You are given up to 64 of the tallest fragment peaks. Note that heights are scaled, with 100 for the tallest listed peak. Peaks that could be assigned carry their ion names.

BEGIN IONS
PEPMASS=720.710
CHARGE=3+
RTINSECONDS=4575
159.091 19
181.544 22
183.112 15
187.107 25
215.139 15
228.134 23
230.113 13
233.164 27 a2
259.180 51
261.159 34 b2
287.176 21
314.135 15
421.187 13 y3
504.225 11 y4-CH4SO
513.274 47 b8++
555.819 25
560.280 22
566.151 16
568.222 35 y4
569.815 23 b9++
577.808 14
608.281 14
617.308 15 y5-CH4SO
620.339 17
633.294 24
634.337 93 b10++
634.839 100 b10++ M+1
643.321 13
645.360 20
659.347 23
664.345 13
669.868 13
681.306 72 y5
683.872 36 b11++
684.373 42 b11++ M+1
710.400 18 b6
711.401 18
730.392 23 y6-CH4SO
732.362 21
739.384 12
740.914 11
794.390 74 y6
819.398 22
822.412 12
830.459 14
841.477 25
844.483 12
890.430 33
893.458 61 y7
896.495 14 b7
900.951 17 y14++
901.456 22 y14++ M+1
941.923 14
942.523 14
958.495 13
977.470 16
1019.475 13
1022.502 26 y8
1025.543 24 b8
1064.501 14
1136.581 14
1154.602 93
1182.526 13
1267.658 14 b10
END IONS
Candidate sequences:
1) FLVHNVK(+58.01)ELEVLLM(+15.99)C(+57.02)NK - favoured, 75%

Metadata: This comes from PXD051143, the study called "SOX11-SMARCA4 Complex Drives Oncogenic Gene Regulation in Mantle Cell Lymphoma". Sample organism: Homo sapiens. Sample details: strain: JVM2; material: nuclear protein extract; genotype: BioID2-SOX11 fusion; treatment: doxycycline 0.1 ug/mL and biotin 50 uM; time: 24 h; extract: streptavidin pull-down of biotinylated proteins. Enzyme: trypsin. MS2 spectra: HCD, acquired on Orbitrap Fusion Lumos.